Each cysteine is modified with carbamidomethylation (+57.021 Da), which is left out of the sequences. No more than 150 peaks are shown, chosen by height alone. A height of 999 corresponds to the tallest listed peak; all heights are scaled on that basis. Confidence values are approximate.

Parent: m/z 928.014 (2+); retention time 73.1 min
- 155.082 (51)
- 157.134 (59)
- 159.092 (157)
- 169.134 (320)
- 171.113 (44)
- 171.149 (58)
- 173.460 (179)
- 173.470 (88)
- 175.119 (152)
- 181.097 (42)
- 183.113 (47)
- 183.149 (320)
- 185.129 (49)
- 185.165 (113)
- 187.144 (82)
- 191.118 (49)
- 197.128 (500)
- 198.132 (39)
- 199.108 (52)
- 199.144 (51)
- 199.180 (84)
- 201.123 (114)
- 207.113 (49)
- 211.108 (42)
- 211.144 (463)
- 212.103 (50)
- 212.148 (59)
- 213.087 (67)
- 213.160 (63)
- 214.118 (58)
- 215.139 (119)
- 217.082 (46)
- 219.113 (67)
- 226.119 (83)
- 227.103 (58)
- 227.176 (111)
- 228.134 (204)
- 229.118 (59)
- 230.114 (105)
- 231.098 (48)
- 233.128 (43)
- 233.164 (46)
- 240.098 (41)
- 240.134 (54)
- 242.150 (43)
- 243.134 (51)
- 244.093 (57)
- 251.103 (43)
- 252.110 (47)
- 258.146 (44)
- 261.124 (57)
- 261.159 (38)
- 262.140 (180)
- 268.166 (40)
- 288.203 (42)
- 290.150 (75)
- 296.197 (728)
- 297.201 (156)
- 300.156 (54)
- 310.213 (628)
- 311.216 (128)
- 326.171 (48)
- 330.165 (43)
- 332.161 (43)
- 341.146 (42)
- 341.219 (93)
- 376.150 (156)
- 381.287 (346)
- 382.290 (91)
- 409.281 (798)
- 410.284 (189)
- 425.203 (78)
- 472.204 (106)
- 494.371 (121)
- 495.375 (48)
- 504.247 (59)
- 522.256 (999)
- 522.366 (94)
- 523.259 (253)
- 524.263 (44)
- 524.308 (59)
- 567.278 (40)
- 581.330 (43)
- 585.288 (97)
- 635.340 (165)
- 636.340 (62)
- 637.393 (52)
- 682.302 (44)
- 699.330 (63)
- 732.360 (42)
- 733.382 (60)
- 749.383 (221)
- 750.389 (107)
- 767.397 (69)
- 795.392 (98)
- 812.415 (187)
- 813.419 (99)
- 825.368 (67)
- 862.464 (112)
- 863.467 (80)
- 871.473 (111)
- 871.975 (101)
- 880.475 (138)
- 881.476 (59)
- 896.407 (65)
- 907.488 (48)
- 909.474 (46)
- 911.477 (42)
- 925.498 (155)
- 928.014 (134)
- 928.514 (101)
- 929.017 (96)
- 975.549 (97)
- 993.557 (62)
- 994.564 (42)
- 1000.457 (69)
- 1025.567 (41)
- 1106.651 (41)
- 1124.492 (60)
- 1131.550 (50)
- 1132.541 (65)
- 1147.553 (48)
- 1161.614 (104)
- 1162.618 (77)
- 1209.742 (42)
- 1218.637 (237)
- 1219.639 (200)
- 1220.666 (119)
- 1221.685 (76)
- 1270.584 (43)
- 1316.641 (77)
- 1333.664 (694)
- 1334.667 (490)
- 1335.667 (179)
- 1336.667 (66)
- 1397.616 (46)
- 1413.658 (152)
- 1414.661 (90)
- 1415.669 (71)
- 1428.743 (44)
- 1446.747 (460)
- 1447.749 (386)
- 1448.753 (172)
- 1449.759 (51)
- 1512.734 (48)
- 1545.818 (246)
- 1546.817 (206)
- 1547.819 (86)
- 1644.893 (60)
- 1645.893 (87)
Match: IPVVLN(+0.98)GGEIVNLPYEK
Probability correct: 99%
Could also be: nothing close
Elemental formula: C86H139N19O26; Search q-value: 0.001; Order not shown by the fragments: G8-E9, V11-K17
Peaks accounted for:
a2	183.149
b2	211.144
b2 13C	212.148
int. GGE	244.093
y2-H2O	258.146
int. PVV	296.197
int. PVV 13C	297.201
int. GEI	300.156
b3	310.213
b3 13C	311.216
a4	381.287
a4 13C	382.290
b4	409.281
b4 13C	410.284
a5	494.371
a5 13C	495.375
b5	522.366
int. PVVLN(+0.98)	524.308
int. PVVLN(+0.98)G	581.330
b6	637.393
y7	862.464
y7 13C	863.467
y16^2+	871.473
y16^2+ 13C	871.975
b9	880.475
b9 13C	881.476
precursor^2+	928.014
precursor^2+ 13C	928.514
precursor^2+ 13C2	929.017
y8	975.549
b10	993.557
b10 13C	994.564
y10	1161.614
y10 13C	1162.618
y11	1218.637
y11 13C	1219.639
y12-NH3	1316.641
y12	1333.664
y12 13C	1334.667
y12 13C2	1335.667
y12 13C3	1336.667
y13-H2O	1428.743
y13	1446.747
y13 13C	1447.749
y13 13C2	1448.753
y13 13C3	1449.759
y14	1545.818
y14 13C	1546.817
y14 13C2	1547.819
y15	1644.893
y15 13C	1645.893

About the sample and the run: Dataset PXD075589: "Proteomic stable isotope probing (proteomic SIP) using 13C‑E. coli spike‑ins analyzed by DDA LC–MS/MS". The sample: organism: mouse gut microbiome with Escherichia coli spike-in; material: feces peptides spiked with E. coli peptides; treatment: 13C-labeled E. coli peptide spike-in; dose: 2 atom% 13C. Enzyme used for proteolysis: trypsin. The spectra come from Orbitrap Fusion, and fragmentation was by HCD.